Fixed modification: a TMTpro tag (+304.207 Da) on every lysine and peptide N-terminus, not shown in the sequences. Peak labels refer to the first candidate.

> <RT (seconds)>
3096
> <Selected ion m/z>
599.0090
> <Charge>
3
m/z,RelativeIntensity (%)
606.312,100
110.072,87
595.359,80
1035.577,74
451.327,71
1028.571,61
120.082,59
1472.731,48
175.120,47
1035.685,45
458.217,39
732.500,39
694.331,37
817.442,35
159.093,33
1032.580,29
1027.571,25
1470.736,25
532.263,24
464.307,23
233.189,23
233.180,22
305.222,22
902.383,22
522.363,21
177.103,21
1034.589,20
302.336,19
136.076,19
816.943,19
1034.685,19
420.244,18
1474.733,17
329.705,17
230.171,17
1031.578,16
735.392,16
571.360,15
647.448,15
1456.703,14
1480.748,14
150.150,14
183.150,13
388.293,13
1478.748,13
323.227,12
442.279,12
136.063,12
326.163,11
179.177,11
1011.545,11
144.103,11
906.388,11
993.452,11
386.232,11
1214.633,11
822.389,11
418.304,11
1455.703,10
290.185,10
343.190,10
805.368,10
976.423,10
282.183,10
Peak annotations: 159.093 is immonium W, 282.183 is int(PLA), 420.244 is b1, 451.327 is y1, 458.217 is int(DWR), 522.363 is y2, 532.263 is b6^2, 595.359 is y7^2, 606.312 is b3, 732.500 is y4
Suggested sequence: DADWRDPLAK
Assignment confidence: very likely, 95%
Modified residues: only the fixed ones
Formula: C68[13C]14H129N17[15N]4O23
Calculated mass: 1793.9921 Da
Matched intensity: 27%
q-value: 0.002
Protein match: Pre-mRNA-splicing factor CWC22 homolog (Cwc22, Q8C5N3)
Protein's organism: Mus musculus
Measured neutral mass: 1794.005 Da

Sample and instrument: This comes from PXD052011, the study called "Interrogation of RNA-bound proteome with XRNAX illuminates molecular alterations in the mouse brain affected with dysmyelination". Source species: Mus musculus. Trizol phase separation; XRNAX interphase extraction after 254 nm UV crosslinking, silica purification, RNase A; trypsin digestion, on-column TMT labelling, high-pH fractionation; nano-LC PepMap C18, Q Exactive HF-X, HCD, data-dependent acquisition. Experimental condition: material: whole brain. Cleaved with trypsin. The measurements used Q Exactive HF-X as the mass spectrometer and HCD for fragmentation.